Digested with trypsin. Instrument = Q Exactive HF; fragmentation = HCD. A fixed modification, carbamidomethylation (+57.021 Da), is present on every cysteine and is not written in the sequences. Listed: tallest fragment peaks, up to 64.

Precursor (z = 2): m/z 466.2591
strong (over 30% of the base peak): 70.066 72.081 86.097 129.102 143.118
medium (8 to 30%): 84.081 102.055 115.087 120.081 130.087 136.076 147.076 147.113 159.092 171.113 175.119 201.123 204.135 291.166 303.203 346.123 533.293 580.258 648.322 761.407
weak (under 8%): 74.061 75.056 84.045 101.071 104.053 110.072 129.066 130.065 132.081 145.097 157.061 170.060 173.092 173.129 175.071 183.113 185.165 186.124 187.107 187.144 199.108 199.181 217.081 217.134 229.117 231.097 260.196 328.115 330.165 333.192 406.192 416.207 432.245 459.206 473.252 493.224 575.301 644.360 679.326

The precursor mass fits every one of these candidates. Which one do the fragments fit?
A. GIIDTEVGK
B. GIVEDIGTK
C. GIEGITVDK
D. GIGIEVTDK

Answer: A

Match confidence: confident
Peak assignments: [(147.113, "y1"), (204.135, "y2"), (303.203, "y3"), (432.245, "y4"), (533.293, "y5"), (648.322, "y6"), (761.407, "y7"), (171.113, "b2"), (129.102, "y1-H2O"), (130.087, "y1-NH3"), (186.124, "y2-H2O"), (187.107, "y2-NH3"), (143.118, "a2"), (201.123, "int(ID-CO)"), (217.081, "int(DT)"), (229.117, "int(ID)"), (231.097, "int(TE)"), (328.115, "int(DTE-H2O)"), (330.165, "int(IDT)"), (346.123, "int(DTE)"), (459.206, "int(IDTE)"), (72.081, "imm(V)"), (74.061, "imm(T)"), (84.045, "imm(E-H2O)"), (84.081, "imm(K-NH3)"), (86.097, "imm(L/I)"), (102.055, "imm(E)")]